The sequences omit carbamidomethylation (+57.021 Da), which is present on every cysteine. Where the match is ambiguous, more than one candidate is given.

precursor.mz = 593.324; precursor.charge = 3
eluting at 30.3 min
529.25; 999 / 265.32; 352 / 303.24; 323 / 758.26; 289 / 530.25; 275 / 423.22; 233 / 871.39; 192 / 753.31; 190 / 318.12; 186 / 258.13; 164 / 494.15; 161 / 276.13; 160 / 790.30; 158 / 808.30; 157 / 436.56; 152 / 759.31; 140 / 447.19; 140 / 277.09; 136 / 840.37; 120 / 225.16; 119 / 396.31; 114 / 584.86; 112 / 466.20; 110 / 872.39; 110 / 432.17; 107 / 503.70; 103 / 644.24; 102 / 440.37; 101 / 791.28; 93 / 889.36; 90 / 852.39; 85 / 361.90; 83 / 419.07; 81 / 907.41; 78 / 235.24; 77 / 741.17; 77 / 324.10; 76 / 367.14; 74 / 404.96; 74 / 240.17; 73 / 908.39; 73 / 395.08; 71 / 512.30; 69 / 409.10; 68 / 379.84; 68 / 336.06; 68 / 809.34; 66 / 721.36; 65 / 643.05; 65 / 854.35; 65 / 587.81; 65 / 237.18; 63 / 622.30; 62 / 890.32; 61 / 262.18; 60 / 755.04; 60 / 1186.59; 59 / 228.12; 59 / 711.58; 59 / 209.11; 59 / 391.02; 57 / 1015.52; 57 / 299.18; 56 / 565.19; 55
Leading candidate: VGLSHVQSVLNDPEKR
Probability correct: 0.99
Mods: none
Calculated mass: 1776.9482 Da
Explained intensity: 56%
Species: Bacillus subtilis
Measured neutral mass: 1776.950 Da
Assigned peaks:
529.25; 999 "y4" / 265.32; 352 "y4^2+" / 303.24; 323 "y2" / 758.26; 289 "y6" / 530.25; 275 "y4 iso1" / 423.22; 233 "none" / 871.39; 192 "y7" / 753.31; 190 "none" / 318.12; 186 "none" / 258.13; 164 "none" / 494.15; 161 "b5" / 276.13; 160 "none" / 790.30; 158 "b8-18" / 808.30; 157 "b8" / 436.56; 152 "none" / 759.31; 140 "y6 iso1" / 447.19; 140 "none" / 277.09; 136 "none" / 840.37; 120 "y15^2+" / 225.16; 119 "none" / 396.31; 114 "none" / 584.86; 112 "none" / 466.20; 110 "a5" / 872.39; 110 "y7 iso1" / 432.17; 107 "y3" / 503.70; 103 "y13^3+" / 644.24; 102 "y5" / 440.37; 101 "none" / 791.28; 93 "b8-18 iso1" / 889.36; 90 "b9-18" / 852.39; 85 "none" / 361.90; 83 "none" / 419.07; 81 "none" / 907.41; 78 "b9" / 235.24; 77 "none" / 741.17; 77 "none" / 324.10; 76 "none" / 367.14; 74 "none" / 404.96; 74 "none" / 240.17; 73 "none" / 908.39; 73 "none" / 395.08; 71 "none" / 512.30; 69 "y4-17" / 409.10; 68 "none" / 379.84; 68 "none" / 336.06; 68 "none" / 809.34; 66 "b8 iso1" / 721.36; 65 "b7" / 643.05; 65 "y11^2+" / 854.35; 65 "y7-17" / 587.81; 65 "none" / 237.18; 63 "none" / 622.30; 62 "none" / 890.32; 61 "b9-18 iso1" / 262.18; 60 "none" / 755.04; 60 "y13^2+" / 1186.59; 59 "none" / 228.12; 59 "none" / 711.58; 59 "y12^2+" / 209.11; 59 "none" / 391.02; 57 "none" / 1015.52; 57 "none" / 299.18; 56 "none" / 565.19; 55 "none"

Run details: The sample derives from Bacillus subtilis subsp. subtilis NCIB 3610 = ATCC 6051 = DSM 10. Cell pellets lysed in 6 M guanidine HCl with heating, methanol precipitation, reduction/alkylation (TCEP/CAA) in urea, overnight trypsin digestion, Strata-X desalting; peptides analysed by nanoLC-MS/MS on Orbitrap instruments. The sample: strain: NCIB 3610; material: pellicle biofilm cells; time: 28 h. Digestion enzyme: trypsin. Acquired with HCD fragmentation. Fragment m/z values are accurate only to about 0.5.